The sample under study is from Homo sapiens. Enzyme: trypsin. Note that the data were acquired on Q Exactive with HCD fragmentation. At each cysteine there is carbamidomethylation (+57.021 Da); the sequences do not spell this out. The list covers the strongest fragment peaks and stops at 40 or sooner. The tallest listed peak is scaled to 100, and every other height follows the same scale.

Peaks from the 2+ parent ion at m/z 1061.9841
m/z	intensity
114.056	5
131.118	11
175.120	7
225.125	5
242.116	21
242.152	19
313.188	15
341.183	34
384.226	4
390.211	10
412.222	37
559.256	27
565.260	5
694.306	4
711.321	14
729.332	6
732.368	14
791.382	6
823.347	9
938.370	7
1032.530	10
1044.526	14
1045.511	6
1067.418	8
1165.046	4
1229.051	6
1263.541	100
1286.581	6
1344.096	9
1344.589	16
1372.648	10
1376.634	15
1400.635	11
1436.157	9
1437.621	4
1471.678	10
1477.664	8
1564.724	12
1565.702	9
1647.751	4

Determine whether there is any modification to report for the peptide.
Yes, record acetylation on the N-terminus and oxidation on M5.

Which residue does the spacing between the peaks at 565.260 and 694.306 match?
Gap of 129.046 observed, consistent with residue mass 129.043 for glutamate (E).

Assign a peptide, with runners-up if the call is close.
[Acetyl]-AQVAM[Oxidation]STLPVEDEESSESR (confidence 99%)

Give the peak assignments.
m/z 114.056: b1
m/z 175.120: y1
m/z 242.116: b2
m/z 313.188: a3
m/z 341.183: b3
m/z 384.226: a4
m/z 412.222: b4
m/z 559.256: b5
m/z 565.260: y5
m/z 694.306: y6
m/z 729.332: b7-H2O
m/z 823.347: y7
m/z 938.370: y8
m/z 1067.418: y9
m/z 1263.541: y11
m/z 1376.634: y12
m/z 1477.664: y13
m/z 1564.724: y14
m/z 1647.751: y15-CH4SO

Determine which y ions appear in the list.
y1, y5, y6, y7, y8, y9, y11, y12, y13 and y14.

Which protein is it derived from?
General transcription factor II-I (GTF2I, P78347), residues 2 to 20.